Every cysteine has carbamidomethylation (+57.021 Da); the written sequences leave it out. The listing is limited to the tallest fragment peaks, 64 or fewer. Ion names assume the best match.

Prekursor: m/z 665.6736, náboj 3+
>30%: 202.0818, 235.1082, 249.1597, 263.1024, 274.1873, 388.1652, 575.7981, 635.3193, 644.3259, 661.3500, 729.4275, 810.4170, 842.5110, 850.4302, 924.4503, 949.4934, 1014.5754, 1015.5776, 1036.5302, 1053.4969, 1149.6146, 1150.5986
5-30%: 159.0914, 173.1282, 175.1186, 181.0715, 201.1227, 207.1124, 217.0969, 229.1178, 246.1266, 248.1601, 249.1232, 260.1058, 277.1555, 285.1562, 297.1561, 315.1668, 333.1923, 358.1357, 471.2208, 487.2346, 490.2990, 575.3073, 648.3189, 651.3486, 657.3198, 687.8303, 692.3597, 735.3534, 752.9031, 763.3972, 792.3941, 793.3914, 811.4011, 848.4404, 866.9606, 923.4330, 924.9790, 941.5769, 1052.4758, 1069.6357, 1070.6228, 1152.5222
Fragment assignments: 235.11 = a2, 263.10 = b2, 285.16 = internal NGI, 358.14 = internal DANG, 490.30 = y5, 575.31 = y12++, 692.36 = y7, 752.90 = y16++, 763.40 = y8, 810.42 = y17++, 850.43 = y9, 866.96 = y18++, 949.49 = y10, 1036.53 = y11, 1149.61 = y12
Peptide call: FDIDANGILSVSASDKGTGK
Estimated confidence: secure, 99%
Formula: C85H139N23O32
Theoretical neutral mass: 1993.9956 Da
Share of listed intensity explained: 32%
Cleavages seen: 10 of 19
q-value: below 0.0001
Neutral mass: 1993.999 Da
Probably mixed in: VCQVIGAIVDVR, 2+, precursor 664.88. Ions: 175.12 = y1, 260.11 = b2, 274.19 = y2, 388.17 = b3, 487.23 = b4, 729.43 = y7, 842.51 = y8, 941.58 = y9, 1069.64 = y10

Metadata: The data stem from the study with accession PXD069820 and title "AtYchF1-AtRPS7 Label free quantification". The sample under study is from Arabidopsis thaliana. Experimental condition: material: whole seedlings; time: 11 days old. Protein digestion was performed with trypsin. The instrument in this experiment was Orbitrap Fusion Lumos; ions were fragmented by HCD.